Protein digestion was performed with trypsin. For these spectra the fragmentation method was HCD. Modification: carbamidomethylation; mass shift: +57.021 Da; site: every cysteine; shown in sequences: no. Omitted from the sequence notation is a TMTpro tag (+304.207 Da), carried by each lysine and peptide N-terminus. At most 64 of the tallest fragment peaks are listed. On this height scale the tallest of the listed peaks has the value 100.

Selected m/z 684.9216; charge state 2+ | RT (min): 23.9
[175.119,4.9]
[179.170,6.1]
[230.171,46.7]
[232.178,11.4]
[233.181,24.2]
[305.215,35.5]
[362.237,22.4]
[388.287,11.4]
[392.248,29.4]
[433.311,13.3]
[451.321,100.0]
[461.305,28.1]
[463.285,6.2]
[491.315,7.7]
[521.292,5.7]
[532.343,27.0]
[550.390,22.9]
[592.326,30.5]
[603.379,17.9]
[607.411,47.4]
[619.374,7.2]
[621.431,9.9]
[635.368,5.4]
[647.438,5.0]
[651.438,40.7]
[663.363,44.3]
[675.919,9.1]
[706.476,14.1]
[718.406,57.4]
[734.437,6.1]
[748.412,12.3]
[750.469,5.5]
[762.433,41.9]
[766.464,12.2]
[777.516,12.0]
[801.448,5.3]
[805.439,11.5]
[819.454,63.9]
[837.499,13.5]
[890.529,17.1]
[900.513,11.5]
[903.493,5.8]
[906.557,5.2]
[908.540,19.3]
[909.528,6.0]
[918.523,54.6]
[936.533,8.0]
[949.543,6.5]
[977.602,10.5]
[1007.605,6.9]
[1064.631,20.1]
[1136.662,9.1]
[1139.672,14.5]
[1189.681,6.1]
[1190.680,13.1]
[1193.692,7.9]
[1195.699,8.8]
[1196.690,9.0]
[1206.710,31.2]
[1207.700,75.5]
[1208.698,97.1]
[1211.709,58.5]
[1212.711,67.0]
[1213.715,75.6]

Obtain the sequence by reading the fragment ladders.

At charge 2+, a precursor m/z of 684.9216 gives a neutral mass of 1367.829 Da.

The y ladder begins at 19.018 (water plus a proton) and is read from the C-terminus:
y1 451.321: +432.303 = K(+304.21)
y2 550.390: +99.069 = V
y3 607.411: +57.021 = G
y4 706.476: +99.065 = V
y5 777.516: +71.040 = A
y6 906.557: +129.041 = E
y7 977.602: +71.045 = A
Going from the last y ion to the whole peptide (MH+): 391.23 = S with the terminal +304.21

b series, N-terminal residue first, counted from a proton (1.007):
b1 392.248: +391.241 = S with the terminal +304.21
b2 463.285: +71.037 = A
b3 592.326: +129.041 = E
b4 663.363: +71.037 = A
b5 762.433: +99.070 = V
b6 819.454: +57.021 = G
b7 918.523: +99.069 = V
Delta (MH+ - H2O - last b): 432.30 = K(+304.21)

It matches SAEAVGVK, which is 1367.827 Da by calculation.

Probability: 0.99
Ions assigned:
* 305.215 = whole tag
* 392.248 = b1
* 433.311 = y1-H2O
* 451.321 = y1
* 463.285 = b2
* 550.390 = y2
* 592.326 = b3
* 607.411 = y3
* 635.368 = a4
* 663.363 = b4
* 675.919 = precursor-H2O++
* 706.476 = y4
* 734.437 = a5
* 762.433 = b5
* 777.516 = y5
* 801.448 = b6-H2O
* 819.454 = b6
* 890.529 = a7
* 900.513 = b7-H2O
* 906.557 = y6
* 918.523 = b7
* 977.602 = y7